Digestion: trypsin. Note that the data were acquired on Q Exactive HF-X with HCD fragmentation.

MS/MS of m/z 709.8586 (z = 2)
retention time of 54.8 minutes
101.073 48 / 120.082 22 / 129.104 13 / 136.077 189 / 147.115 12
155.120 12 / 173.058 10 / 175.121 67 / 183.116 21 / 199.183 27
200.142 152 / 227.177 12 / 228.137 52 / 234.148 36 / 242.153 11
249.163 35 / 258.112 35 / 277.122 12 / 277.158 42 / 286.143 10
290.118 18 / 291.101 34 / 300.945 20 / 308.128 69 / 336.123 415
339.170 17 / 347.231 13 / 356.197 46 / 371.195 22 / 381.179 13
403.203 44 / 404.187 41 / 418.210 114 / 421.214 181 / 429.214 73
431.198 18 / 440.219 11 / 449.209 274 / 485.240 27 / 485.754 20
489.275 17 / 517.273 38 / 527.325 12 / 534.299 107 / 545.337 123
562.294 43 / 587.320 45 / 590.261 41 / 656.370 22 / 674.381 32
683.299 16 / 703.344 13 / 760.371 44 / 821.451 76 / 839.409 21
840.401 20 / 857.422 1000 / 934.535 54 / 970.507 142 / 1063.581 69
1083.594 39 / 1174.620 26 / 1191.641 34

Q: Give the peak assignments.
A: 857.422 [y9] | 336.123 [b3] | 449.209 [b4] | 136.077 [imm(Y)] | 421.214 [a4] | 970.507 [y10] | 418.210 [y4] | 534.299 [a5] | 429.214 [y9^2] | 308.128 [a3] | 175.121 [y1] | 228.137 [int GLG] | 760.371 [y8] | 562.294 [b5] | 277.158 [int YI] | 590.261 [y6] | 1083.594 [y11] | 249.163 [int YI-CO] | 199.183 [int II-CO] | 839.409 [y9-H2O] | 840.401 [y9-NH3] | 485.754 [y10^2] | 431.198 [b4-H2O] | 703.344 [y7] | 227.177 [int II] | 440.219 [int PGLGD] | 173.058 [b2] | 286.143 [int LGD]

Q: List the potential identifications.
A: N[Deamidated]GYIIPGLGDAGDR, probability 0.98

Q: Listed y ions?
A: y1, y4, y6, y7, y8, y9, y10 and y11.